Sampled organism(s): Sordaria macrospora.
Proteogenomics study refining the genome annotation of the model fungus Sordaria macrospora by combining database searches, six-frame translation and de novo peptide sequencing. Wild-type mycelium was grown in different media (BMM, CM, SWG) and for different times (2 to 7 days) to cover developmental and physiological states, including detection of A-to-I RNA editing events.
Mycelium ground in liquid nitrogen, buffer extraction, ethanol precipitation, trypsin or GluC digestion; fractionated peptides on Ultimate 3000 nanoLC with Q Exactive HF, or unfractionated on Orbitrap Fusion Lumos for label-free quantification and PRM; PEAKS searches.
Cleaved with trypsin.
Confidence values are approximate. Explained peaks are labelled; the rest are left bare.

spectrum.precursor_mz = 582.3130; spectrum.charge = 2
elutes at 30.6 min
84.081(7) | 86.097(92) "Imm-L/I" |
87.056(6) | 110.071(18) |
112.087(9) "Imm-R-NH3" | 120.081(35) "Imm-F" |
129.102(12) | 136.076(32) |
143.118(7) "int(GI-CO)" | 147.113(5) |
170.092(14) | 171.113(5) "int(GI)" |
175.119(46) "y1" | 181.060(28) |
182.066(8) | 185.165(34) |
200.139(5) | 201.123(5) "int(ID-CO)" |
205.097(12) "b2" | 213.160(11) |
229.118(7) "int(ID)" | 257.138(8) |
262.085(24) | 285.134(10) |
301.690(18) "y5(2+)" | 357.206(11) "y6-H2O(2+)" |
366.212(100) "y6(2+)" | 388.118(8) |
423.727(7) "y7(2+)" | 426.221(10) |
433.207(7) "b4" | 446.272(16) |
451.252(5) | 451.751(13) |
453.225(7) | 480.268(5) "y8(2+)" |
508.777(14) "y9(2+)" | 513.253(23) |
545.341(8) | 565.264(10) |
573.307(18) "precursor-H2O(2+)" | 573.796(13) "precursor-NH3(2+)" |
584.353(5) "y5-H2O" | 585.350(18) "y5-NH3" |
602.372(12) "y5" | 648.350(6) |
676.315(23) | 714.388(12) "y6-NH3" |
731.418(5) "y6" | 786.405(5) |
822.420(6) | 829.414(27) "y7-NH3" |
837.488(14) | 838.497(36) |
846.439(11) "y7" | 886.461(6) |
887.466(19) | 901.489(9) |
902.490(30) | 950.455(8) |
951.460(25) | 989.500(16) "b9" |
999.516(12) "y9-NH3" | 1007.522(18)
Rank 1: FGIDEGTLRR (confident)
Mods: none
Mass error: +1.7 ppm
Bonds covered: 6 of 9
Protein match: GTP cyclohydrolase II (SMACR_07018, A0A8S8ZCW7)
Protein positions: 273-282
Protein's organism: Sordaria macrospora